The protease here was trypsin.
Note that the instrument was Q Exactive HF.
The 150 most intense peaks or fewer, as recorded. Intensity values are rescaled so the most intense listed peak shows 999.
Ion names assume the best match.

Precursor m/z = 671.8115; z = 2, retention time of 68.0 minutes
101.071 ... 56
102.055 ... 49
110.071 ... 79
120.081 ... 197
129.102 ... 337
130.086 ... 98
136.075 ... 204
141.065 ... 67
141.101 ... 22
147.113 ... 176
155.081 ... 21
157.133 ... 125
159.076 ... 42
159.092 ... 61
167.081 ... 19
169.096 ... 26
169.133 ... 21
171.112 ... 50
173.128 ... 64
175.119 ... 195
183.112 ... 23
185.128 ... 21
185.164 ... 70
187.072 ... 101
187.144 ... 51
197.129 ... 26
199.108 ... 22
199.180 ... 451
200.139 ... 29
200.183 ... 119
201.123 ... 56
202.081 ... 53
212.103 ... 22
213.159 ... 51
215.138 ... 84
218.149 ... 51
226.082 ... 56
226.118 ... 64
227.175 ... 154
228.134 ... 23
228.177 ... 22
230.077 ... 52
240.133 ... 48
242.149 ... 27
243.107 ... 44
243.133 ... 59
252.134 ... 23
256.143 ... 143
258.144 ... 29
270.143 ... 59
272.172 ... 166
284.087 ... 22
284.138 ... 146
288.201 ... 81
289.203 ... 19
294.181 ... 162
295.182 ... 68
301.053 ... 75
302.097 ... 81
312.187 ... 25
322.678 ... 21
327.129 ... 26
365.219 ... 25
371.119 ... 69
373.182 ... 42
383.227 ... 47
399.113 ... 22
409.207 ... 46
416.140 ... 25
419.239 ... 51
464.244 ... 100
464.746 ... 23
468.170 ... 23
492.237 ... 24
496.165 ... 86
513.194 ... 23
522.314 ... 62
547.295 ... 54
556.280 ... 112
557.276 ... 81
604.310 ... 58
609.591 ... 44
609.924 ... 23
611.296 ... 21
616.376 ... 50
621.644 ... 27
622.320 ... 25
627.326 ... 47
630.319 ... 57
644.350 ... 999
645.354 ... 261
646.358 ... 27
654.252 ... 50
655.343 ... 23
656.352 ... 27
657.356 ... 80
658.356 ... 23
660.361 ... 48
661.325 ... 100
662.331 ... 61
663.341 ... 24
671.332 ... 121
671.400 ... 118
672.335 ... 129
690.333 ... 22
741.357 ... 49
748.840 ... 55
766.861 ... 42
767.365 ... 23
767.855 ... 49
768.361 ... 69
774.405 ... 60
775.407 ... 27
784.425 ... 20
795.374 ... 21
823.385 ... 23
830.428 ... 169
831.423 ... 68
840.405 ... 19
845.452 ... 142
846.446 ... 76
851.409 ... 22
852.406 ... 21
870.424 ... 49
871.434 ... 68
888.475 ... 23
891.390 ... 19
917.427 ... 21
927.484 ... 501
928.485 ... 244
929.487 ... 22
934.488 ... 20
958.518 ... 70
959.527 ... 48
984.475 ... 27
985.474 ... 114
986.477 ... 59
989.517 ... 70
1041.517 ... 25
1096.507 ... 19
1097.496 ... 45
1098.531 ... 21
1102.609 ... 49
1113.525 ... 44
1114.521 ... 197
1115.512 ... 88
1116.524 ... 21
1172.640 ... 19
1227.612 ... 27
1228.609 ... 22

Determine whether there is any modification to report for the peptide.
No.

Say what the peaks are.
175.12 -> y1, 272.17 -> y2, 419.24 -> y3, 547.30 -> y4, 644.35 -> y5, 322.68 -> y5^2+, 830.43 -> y6, 927.48 -> y7, 464.24 -> y7^2+, 1041.52 -> y8, 187.07 -> b2, 302.10 -> b3, 416.14 -> b4, 513.19 -> b5, 627.33 -> y5-17, 284.09 -> b3-18, 399.11 -> b4-17, 496.17 -> b5-17, 159.08 -> a2, 327.13 -> internal-DNP, 101.07 -> immonium Q, 120.08 -> immonium F, 159.09 -> immonium W, 464.75 -> y7^2+ isotope, 645.35 -> y5 isotope, 646.36 -> y5 2nd isotope, 928.49 -> y7 isotope, 929.49 -> y7 2nd isotope

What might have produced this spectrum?
1) ADDNPWPQFPR (prob. 0.99)
Looks chimeric with: ILENSQVFDFK/2 at m/z 670.35, with 147.11 -> y1, 227.18 -> b2, 294.18 -> y2, 409.21 -> y3, 655.34 -> y5, 984.48 -> y8, 1113.53 -> y9